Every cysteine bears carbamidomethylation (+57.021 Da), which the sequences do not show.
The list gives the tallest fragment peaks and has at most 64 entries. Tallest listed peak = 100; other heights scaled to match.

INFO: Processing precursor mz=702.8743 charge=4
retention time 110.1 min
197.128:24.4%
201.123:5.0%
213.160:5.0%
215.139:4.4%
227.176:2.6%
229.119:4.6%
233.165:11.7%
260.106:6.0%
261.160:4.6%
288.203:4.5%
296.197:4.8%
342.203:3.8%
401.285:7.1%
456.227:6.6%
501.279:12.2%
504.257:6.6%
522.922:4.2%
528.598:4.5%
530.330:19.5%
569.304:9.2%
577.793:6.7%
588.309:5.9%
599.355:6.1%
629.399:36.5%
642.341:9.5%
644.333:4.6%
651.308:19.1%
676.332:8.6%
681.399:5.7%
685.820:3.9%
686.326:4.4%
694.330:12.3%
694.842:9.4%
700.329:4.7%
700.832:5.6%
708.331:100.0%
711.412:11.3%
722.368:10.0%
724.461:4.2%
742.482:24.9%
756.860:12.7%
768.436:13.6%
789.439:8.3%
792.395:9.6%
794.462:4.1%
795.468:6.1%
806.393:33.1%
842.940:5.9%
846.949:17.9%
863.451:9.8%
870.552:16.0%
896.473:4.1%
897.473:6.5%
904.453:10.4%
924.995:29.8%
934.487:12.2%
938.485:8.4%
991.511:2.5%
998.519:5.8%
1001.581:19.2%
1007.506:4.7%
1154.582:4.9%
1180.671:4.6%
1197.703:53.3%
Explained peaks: 197.128 -> internal PV | 201.123 -> internal VE-CO | 213.160 -> internal VI | 227.176 -> internal II | 229.119 -> internal VE | 260.106 -> internal MQ | 288.203 -> y2 | 296.197 -> internal VPV | 342.203 -> internal LVE | 401.285 -> y3 | 456.227 -> internal PVMQ | 504.257 -> b9^2 | 530.330 -> y4 | 569.304 -> b5 | 577.793 -> b10^2 | 599.355 -> y10^2 | 629.399 -> y5 | 651.308 -> b11^2 | 708.331 -> b12^2 | 742.482 -> y6 | 756.860 -> b13^2 | 806.393 -> b14^2 | 904.453 -> b16^2 | 1001.581 -> y8 | 1007.506 -> b9 | 1154.582 -> b10 | 1180.671 -> y10-NH3 | 1197.703 -> y10
Suggested sequence: RPESVIGMHFM[+15.9949]NPVPVMQLVEIIR
Confidence: 0.70
Competing matches: RPESVIGMHFM[+15.9949]NPVPVMQLVELIR (confidence 0.30)

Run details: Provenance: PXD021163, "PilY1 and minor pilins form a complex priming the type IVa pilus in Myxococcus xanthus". The sample originates from Myxococcus xanthus DK 1622. Conditions of this sample: strain: DK1622 derivative. Enzyme: trypsin. Note that the instrument was Q Exactive.